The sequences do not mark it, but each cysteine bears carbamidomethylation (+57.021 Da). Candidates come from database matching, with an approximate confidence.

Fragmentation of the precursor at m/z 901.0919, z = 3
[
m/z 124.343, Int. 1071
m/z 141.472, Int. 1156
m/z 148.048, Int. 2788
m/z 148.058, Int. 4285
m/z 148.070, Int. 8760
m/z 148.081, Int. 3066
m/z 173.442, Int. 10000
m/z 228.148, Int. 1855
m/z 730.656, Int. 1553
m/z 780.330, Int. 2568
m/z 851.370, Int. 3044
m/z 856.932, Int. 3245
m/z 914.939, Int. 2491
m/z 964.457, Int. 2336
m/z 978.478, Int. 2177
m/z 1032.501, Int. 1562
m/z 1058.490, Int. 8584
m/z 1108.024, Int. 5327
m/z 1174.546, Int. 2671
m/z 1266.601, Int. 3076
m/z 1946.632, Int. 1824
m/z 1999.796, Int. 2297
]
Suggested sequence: VAANMVCQDGRPNPNILAVSGDSCR 90%
Molecular formula: C108H181N37O38S3; Monoisotopic mass: 2700.2530 Da; Precursor error: +0.3 ppm; Matched intensity: 40%; Cleavages seen: 7 of 24
Fragment annotation: [(780.33, "y7"), (851.37, "y8"), (856.93, "y16^2"), (964.46, "y9"), (978.48, "y18^2"), (1058.49, "y19^2"), (1108.02, "y20^2"), (1174.55, "y11-17")]

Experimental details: This sample is of Mus musculus origin. Conditions of this sample: material: testis lysate; treatment: SLX/SLXL1 antibody immunoprecipitation. The protease used was trypsin. How were the ions fragmented? By HCD.